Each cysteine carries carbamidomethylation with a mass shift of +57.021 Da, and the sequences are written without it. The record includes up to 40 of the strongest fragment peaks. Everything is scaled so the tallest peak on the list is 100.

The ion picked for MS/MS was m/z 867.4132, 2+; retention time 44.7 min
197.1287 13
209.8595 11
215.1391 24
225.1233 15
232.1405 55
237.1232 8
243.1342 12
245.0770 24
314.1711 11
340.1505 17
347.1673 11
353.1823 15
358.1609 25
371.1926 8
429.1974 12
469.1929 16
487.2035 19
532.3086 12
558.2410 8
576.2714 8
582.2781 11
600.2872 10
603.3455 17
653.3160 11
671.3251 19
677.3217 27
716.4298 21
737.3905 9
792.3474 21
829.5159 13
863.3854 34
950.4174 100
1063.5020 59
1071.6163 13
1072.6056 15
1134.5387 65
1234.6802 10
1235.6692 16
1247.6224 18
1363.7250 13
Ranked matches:
1) ELDELALSADTGTAN(deam)GR (99%)
Modifications: deamidation on N15; Molecular formula: C70H116N20O31; Calculated monoisotopic mass: 1732.8115 Da; Neutral mass: 1732.812 Da; Residues whose order the peaks leave open: E1-L2, G12-A14, G16-R17
Annotation: 232.1405 is y2, 347.1673 is y3, 576.2714 is y6, 677.3217 is y7, 792.3474 is y8, 863.3854 is y9, 950.4174 is y10, 1063.5020 is y11, 1134.5387 is y12, 1247.6224 is y13, 243.1342 is b2, 358.1609 is b3, 487.2035 is b4, 600.2872 is b5, 671.3251 is b6, 225.1233 is b2-H2O, 340.1505 is b3-H2O, 469.1929 is b4-H2O, 582.2781 is b5-H2O, 653.3160 is b6-H2O, 215.1391 is a2, 245.0770 is int DE, 314.1711 is int ELA, 429.1974 is int DELA

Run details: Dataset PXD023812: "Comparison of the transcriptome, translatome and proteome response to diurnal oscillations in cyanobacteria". The biological material was derived from Synechocystis sp. PCC 6803 substr. GT-I. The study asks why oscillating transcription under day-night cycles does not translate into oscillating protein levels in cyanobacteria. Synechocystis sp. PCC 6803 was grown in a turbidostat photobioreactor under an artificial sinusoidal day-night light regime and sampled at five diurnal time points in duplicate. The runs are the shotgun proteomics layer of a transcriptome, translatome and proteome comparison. The sample: strain: PCC 6803 substrain GT-I; material: cells; medium: BG-11; setting: turbidostat photobioreactor, artificial day-night light regime, 7% CO2. Digestion was done with trypsin. Run on Q Exactive HF, fragmented with HCD.